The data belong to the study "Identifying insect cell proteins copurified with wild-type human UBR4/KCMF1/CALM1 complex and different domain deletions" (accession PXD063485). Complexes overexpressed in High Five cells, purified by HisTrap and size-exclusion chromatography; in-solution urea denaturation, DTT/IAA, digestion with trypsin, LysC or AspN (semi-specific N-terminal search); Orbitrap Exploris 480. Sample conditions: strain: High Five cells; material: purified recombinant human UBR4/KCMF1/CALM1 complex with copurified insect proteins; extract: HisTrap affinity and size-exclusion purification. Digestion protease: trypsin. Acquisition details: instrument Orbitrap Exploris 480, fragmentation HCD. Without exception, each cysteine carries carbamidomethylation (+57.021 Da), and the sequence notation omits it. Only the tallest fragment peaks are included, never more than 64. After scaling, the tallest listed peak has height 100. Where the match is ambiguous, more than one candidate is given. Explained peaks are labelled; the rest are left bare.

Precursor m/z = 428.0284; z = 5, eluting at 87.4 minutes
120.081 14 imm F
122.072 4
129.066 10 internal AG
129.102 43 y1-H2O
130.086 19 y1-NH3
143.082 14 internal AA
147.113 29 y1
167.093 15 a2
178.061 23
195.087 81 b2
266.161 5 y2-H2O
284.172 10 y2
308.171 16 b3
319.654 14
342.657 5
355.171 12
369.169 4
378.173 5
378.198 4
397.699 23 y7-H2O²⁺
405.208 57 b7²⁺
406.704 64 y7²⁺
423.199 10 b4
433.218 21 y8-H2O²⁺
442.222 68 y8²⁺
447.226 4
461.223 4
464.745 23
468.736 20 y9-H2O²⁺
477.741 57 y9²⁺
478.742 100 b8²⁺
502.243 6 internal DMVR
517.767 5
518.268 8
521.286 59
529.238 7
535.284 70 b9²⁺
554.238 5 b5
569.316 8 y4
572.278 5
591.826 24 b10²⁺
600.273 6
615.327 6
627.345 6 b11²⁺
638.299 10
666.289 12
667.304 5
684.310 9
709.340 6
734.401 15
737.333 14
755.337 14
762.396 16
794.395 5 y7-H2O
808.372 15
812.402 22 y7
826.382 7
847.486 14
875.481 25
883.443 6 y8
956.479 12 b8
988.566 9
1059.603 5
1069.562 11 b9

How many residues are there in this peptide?
A total of 19 residues.

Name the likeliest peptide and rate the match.
GHLDMVRFLLAAGADREHK, probability 99%

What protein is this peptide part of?
Ankyrin repeat domain-containing protein 17 isoform X1 (LOC113496677, A0A7E5VUF2), residues 374 to 392.

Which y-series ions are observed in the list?
y1, y2, y4, y7, y8 and y9.

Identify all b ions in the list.
b2, b3, b4, b5, b7, b8, b9, b10 and b11.

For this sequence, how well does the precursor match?
The mass error is -0.1 ppm, as the calculated m/z is 428.0284.